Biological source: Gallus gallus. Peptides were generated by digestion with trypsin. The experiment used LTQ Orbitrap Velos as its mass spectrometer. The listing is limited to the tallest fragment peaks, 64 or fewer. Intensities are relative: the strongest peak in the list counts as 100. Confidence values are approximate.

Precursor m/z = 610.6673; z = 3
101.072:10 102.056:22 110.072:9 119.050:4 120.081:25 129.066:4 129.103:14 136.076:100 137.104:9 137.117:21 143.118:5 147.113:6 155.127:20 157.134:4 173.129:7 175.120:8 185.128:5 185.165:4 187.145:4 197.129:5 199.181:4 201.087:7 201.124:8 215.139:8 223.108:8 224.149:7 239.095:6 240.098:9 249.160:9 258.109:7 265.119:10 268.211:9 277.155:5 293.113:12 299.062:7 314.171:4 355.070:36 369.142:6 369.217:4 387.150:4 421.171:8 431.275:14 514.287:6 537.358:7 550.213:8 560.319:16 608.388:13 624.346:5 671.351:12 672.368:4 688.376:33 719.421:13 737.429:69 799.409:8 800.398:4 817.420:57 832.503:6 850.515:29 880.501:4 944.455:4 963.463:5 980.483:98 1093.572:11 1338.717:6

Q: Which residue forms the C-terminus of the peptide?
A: The residue is lysine (K).

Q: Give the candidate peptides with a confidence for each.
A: {"SK(+8)LSLAEIYEQEYLK(+8)": 0.99}

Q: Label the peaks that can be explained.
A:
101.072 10 Imm-Q
102.056 22 Imm-E
110.072 9 unassigned
119.050 4 unassigned
120.081 25 unassigned
129.066 4 unassigned
129.103 14 unassigned
136.076 100 Imm-Y
137.104 9 unassigned
137.117 21 y1-H2O
143.118 5 unassigned
147.113 6 unassigned
155.127 20 y1
157.134 4 int(LA-CO)
173.129 7 int(LS-CO)
175.120 8 unassigned
185.128 5 int(LA)
185.165 4 unassigned
187.145 4 unassigned
197.129 5 unassigned
199.181 4 unassigned
201.087 7 int(AE)
201.124 8 int(LS)
215.139 8 unassigned
223.108 8 unassigned
224.149 7 b2
239.095 6 unassigned
240.098 9 int(EQ-H2O)
249.160 9 int(IY-CO)
258.109 7 int(EQ)
265.119 10 int(YE-CO)
268.211 9 y2
277.155 5 int(IY)
293.113 12 int(YE)
299.062 7 unassigned
314.171 4 int(LAE)
355.070 36 unassigned
369.142 6 int(EQE-H2O)
369.217 4 b7^2
387.150 4 int(EQE)
421.171 8 int(YEQ)
431.275 14 y3
514.287 6 unassigned
537.358 7 unassigned
550.213 8 int(YEQE)
560.319 16 y4
608.388 13 b6
624.346 5 unassigned
671.351 12 y5-NH3
672.368 4 unassigned
688.376 33 y5
719.421 13 b7-H2O
737.429 69 b7
799.409 8 y6-H2O
800.398 4 y6-NH3
817.420 57 y6
832.503 6 b8-H2O
850.515 29 b8
880.501 4 unassigned
944.455 4 unassigned
963.463 5 y7-NH3
980.483 98 y7
1093.572 11 y8
1338.717 6 unassigned

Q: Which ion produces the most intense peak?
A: You are looking at Imm-Y at m/z 136.076, which corresponds to the immonium ion of tyrosine.